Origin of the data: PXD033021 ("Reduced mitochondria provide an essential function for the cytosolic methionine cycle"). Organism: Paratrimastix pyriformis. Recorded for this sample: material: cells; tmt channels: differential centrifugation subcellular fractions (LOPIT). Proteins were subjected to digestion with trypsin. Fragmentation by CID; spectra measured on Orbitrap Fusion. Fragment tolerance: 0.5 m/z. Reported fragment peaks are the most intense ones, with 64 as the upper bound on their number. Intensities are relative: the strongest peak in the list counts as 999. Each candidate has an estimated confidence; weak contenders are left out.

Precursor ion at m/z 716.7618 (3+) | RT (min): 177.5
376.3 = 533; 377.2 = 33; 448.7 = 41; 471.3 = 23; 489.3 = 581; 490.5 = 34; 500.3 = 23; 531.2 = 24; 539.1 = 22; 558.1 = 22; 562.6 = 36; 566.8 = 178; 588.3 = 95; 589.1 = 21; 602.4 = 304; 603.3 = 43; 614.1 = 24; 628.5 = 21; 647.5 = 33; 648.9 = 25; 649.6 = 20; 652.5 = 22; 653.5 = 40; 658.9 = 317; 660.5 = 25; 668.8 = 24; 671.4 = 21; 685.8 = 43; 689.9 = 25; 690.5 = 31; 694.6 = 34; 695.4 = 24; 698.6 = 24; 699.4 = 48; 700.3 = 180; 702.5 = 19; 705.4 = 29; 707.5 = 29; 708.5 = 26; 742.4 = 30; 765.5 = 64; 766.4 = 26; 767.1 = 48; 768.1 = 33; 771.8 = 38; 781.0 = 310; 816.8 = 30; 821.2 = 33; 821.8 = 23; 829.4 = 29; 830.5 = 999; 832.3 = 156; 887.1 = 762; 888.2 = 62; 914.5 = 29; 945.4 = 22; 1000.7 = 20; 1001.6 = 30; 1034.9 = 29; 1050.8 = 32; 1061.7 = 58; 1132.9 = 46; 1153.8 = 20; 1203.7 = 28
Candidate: [TMT6plex]-LASLQTAFAALDEVIK[TMT6plex]
Estimated confidence: 0.99
Alternative assignments: none
Modifications: a TMT 6/10/11-plex tag on the N-terminus and a TMT 6/10/11-plex tag on K16
Elemental formula: C93[13C]8H168N20[15N]2O28
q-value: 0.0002
Protein match: V-type proton ATPase subunit D 1 (PAPYR_7189, A0ABQ8UDL9)
Residues: 136-151
Precursor neutral mass: 2147.264 Da
Peak annotations:
376.3 = 533 (y1); 377.2 = 33 (y1 13C); 448.7 = 41 (?); 471.3 = 23 (?); 489.3 = 581 (y2); 490.5 = 34 (y2 13C); 500.3 = 23 (?); 531.2 = 24 (?); 539.1 = 22 (?); 558.1 = 22 (?); 562.6 = 36 (?); 566.8 = 178 (b9^2); 588.3 = 95 (y3); 589.1 = 21 (?); 602.4 = 304 (b10^2); 603.3 = 43 (?); 614.1 = 24 (?); 628.5 = 21 (?); 647.5 = 33 (?); 648.9 = 25 (?); 649.6 = 20 (?); 652.5 = 22 (?); 653.5 = 40 (y10^2); 658.9 = 317 (b11^2); 660.5 = 25 (?); 668.8 = 24 (?); 671.4 = 21 (?); 685.8 = 43 (?); 689.9 = 25 (?); 690.5 = 31 (?); 694.6 = 34 (?); 695.4 = 24 (?); 698.6 = 24 (?); 699.4 = 48 (?); 700.3 = 180 (y4-NH3); 702.5 = 19 (?); 705.4 = 29 (?); 707.5 = 29 (?); 708.5 = 26 (?); 742.4 = 30 (b5); 765.5 = 64 (?); 766.4 = 26 (?); 767.1 = 48 (?); 768.1 = 33 (?); 771.8 = 38 (?); 781.0 = 310 (b13^2); 816.8 = 30 (?); 821.2 = 33 (?); 821.8 = 23 (?); 829.4 = 29 (?); 830.5 = 999 (b14^2); 832.3 = 156 (y5); 887.1 = 762 (b15^2); 888.2 = 62 (?); 914.5 = 29 (b7); 945.4 = 22 (?); 1000.7 = 20 (?); 1001.6 = 30 (?); 1034.9 = 29 (?); 1050.8 = 32 (?); 1061.7 = 58 (b8); 1132.9 = 46 (?); 1153.8 = 20 (?); 1203.7 = 28 (b10)